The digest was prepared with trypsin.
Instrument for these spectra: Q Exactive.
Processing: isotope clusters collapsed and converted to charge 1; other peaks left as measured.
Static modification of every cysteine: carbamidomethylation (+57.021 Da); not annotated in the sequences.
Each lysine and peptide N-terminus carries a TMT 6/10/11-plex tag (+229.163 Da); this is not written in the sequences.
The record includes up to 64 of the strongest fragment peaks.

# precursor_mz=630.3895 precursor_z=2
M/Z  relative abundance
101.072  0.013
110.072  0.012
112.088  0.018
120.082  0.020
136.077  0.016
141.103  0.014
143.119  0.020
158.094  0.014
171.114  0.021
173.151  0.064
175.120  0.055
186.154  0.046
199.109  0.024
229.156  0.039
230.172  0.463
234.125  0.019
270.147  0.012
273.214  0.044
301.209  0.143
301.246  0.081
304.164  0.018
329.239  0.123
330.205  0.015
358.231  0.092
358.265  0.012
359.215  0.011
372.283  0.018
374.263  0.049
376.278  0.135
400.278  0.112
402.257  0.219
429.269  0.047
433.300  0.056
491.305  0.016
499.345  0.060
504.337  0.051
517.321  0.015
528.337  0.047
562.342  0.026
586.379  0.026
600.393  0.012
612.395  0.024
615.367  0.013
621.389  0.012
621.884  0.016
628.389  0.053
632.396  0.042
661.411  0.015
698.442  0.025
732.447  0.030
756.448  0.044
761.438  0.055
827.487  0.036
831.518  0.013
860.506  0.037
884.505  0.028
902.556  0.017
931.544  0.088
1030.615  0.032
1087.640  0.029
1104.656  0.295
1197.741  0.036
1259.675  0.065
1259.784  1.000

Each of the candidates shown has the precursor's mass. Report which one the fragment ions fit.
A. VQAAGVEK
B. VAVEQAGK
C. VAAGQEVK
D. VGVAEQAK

Choose B, VAVEQAGK.

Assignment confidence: high, 99%
Fragment assignments: 376.278: y1, 433.300: y2, 504.337: y3, 632.396: y4, 761.438: y5, 860.506: y6, 931.544: y7, 329.239: b1, 400.278: b2, 499.345: b3, 628.389: b4, 756.448: b5, 827.487: b6, 884.505: b7, 358.265: y1-H2O, 615.367: y4-NH3, 301.246: a1, 372.283: a2, 600.393: a4, 621.389: prec-H2O^2, 621.884: prec-NH3^2, 1259.784: prec, 101.072: immonium Q, 230.172: cleaved tag